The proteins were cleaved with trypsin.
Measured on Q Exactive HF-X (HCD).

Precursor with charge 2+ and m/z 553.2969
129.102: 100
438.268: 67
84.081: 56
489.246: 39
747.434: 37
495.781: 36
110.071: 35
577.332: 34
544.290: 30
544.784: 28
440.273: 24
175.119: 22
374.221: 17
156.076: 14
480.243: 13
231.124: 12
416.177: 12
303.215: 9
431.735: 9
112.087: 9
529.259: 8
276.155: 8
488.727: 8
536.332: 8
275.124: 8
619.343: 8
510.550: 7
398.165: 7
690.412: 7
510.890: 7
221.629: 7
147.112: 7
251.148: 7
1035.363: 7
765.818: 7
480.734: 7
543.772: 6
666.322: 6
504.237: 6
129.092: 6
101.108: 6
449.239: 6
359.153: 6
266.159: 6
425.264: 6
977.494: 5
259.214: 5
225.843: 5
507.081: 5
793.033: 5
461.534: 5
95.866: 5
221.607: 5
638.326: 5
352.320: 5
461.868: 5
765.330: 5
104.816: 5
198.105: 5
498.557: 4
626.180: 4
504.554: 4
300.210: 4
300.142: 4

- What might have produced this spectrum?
  DDKGIHHRK, probability 0.99

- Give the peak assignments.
  m/z 147.112: y1 +K
m/z 303.215: y2 +R
m/z 440.273: y3 +H
m/z 577.332: y4 +H
m/z 690.412: y5 +I
m/z 747.434: y6 +G
m/z 374.221: y6^2
m/z 438.268: y7^2 +K
m/z 495.781: y8^2 +D
m/z 359.153: b3 +DDK
m/z 416.177: b4 +G
m/z 529.259: b5 +I
m/z 666.322: b6 +H
m/z 480.243: b8^2 +HR
m/z 129.102: y1-H2O
m/z 398.165: b4-H2O
m/z 638.326: a6
m/z 544.290: prec-H2O^2
m/z 544.784: prec-NH3^2
m/z 251.148: IH internal
m/z 275.124: HH internal
m/z 84.081: imm(K-NH3)
m/z 101.108: imm(K)
m/z 110.071: imm(H)
m/z 112.087: imm(R-NH3)

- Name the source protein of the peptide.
  Dynamin-like GTPase OPA1, mitochondrial (OPA1, O60313), residues 251 to 259.